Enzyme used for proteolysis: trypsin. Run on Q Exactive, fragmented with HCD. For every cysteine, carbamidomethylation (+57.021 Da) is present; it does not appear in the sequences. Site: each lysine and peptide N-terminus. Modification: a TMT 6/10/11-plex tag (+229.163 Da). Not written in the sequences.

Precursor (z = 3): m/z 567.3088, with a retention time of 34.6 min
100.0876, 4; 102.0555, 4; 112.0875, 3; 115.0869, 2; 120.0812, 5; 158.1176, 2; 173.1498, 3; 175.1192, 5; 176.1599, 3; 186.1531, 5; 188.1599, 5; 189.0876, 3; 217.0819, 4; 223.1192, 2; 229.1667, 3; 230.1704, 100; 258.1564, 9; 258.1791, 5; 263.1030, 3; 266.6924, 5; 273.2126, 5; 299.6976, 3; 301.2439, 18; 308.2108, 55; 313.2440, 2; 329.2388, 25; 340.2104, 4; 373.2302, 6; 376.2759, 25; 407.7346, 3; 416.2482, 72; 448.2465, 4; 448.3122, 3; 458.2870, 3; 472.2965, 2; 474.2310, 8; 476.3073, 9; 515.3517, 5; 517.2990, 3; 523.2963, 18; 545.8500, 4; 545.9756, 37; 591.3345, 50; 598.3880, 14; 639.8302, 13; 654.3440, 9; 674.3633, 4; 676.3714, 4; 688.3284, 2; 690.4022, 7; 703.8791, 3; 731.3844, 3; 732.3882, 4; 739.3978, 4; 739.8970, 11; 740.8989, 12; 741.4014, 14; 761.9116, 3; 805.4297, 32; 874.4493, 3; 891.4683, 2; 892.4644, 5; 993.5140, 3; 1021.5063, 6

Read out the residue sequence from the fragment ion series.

The precursor has m/z 567.3088 and charge 3+, which gives a neutral mass of 1698.905 Da.

b ladder, read from the N-terminal end, beginning with a proton (1.007):
b1 329.2388: +328.2315 = V with the terminal +229.16
b2 476.3073: +147.0685 = F
b3 591.3345: +115.0272 = D
b4 690.4022: +99.0677 = V
b5 805.4297: +115.0275 = D
b6 892.4644: +87.0347 = S
b7 1021.5063: +129.0419 = E
Whole peptide (MH+, less water) minus the last b ion: 660.39 = residues not identified by this step

Reading, N- to C-terminus: VFDVDSE<660.39> (unresolved stretches are given as masses).

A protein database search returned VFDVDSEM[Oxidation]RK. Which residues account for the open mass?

660.39 Da is M[Oxidation]RK[TMT6plex], whose residues add up to 660.394.
Whole peptide: calculated 1698.902 Da, measured 1698.905.

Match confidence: firm
Peak labels: y1+ = 376.2759; y2++ = 266.6924; y3++ = 340.2104; y5++ = 448.2465; b1+ = 329.2388; b2+ = 476.3073; b3+ = 591.3345; b4+ = 690.4022; b5+ = 805.4297; b6+ = 892.4644; b7+ = 1021.5063; y2-NH3+ = 515.3517; y2-NH3++ = 258.1791; y3-CH4SO++ = 308.2108; y5-CH4SO++ = 416.2482; b6-H2O+ = 874.4493; a1+ = 301.2439; a2+ = 448.3122; a7+ = 993.5140; prec-CH4SO+++ = 545.9756; imm E = 102.0555; imm R-NH3 = 112.0875; imm F = 120.0812; intact tag = 230.1704